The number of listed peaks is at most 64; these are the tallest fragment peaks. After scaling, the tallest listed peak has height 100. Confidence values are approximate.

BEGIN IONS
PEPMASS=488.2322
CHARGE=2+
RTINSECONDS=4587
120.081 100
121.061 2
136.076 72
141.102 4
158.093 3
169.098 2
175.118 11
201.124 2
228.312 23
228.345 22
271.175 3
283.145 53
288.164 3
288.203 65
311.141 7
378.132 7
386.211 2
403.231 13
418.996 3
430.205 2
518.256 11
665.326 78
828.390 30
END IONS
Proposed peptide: FYFDDLR
Confidence: 0.99
Other candidates: none
Modified residues: none | Elemental formula: C47H62N10O13 | Explained intensity: 87% | Backbone bonds with an ion: 6 of 6 | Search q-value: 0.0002 | Neutral mass: 974.450 Da | Order not fixed by the main ion series: none
Fragment assignments:
F immonium	120.081
y5	665.326
Y immonium	136.076
y2	288.203
a2	283.145
y6	828.390
y3	403.231
y4	518.256
y1	175.118
internal FDD	378.132
b2	311.141
y2-NH3	271.175
y1-NH3	158.093

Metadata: Taxon: Kingella kingae PYKK081. Pili sheared from plate-grown bacteria, ultracentrifuged and ammonium sulfate precipitated; PreOmics iST in-solution LysC/trypsin digestion; nano UPLC on Orbitrap Exploris 480, data-dependent acquisition; MaxQuant search. Sample conditions: strain: KK03; genotype: wild type; material: purified type IV pili; medium: chocolate agar. The proteins had been digested by trypsin. The experiment used Orbitrap Exploris 480 as its mass spectrometer.